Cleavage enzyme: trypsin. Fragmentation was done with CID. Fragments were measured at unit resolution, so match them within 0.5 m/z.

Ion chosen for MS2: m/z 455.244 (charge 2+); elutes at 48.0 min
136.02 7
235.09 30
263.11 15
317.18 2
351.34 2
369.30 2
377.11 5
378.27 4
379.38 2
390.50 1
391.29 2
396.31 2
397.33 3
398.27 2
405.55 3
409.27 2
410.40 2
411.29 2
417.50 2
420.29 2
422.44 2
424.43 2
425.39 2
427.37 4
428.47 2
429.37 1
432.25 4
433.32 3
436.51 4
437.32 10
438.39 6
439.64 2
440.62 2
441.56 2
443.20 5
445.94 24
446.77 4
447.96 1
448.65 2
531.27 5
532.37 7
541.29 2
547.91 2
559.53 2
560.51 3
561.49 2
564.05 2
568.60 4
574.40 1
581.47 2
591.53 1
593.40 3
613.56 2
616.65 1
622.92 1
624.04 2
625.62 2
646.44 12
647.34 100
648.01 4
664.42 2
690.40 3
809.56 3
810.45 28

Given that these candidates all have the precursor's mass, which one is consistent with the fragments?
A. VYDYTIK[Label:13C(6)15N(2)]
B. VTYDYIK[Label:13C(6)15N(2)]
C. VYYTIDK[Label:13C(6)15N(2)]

A, i.e. VYDYTIK[Label:13C(6)15N(2)].

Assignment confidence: 95%
Peak labels:
y4: 532.37
y5: 647.34
y6: 810.45
b2: 263.11
a2: 235.09
p-H2O++: 445.94
Y immonium: 136.02